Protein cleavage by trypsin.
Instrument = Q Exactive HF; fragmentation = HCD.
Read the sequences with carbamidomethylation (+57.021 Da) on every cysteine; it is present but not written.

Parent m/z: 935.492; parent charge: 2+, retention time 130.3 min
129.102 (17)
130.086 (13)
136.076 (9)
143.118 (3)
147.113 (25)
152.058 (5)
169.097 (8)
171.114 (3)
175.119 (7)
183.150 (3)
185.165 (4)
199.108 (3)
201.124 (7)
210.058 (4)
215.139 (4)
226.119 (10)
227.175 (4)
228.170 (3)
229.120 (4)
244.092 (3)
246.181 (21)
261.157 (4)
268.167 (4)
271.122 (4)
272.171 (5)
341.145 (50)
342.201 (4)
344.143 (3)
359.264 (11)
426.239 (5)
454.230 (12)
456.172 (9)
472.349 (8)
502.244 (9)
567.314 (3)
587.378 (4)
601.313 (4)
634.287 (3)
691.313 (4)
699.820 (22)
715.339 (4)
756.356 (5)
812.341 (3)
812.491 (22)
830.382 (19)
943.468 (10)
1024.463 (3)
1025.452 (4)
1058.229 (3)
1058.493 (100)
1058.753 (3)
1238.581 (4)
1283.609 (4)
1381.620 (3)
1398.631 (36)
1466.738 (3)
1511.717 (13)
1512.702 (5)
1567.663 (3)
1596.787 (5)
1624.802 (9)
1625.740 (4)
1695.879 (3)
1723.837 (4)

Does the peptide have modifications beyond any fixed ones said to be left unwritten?
No reportable modification.

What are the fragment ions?
y(1)+ +K 147.113
y(2)+ +V 246.181
y(3)+ +I 359.264
y(4)+ +I 472.349
y(5)+ +D 587.378
y(7)+ +PQ 812.491
b(4)+ 502.244
b(5)+ +V 601.313
b(7)+ +ND 830.382
b(8)+ +L 943.468
b(9)+ +D 1058.493
b(11)+ +PQ 1283.609
b(12)+ +D 1398.631
b(12)++ 699.820
b(13)+ +I 1511.717
b(13)++ 756.356
b(14)+ +I 1624.802
y(1)-H2O+ 129.102
y(1)-NH3+ 130.086
y(2)-H2O+ 228.170
y(13)-NH3+ 1466.738
b(2)-NH3+ 271.122
b(12)-NH3++ 691.313
DL-CO internal 201.124
PQ internal 226.119
II internal 227.175
DL internal 229.120
QD internal 244.092
DPQ internal 341.145
DII internal 342.201
DLD internal 344.143
LDPQ internal 454.230
DPQD internal 456.172
PQDII internal 567.314

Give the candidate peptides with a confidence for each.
{"MRVDVNDLDPQDIIVK": "99%"}

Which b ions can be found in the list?
b4, b5, b7, b8, b9, b11, b12, b13 and b14.

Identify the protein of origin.
Fatty acid synthase (fasn-1, P91871, Caenorhabditis elegans), residues 2326 to 2341.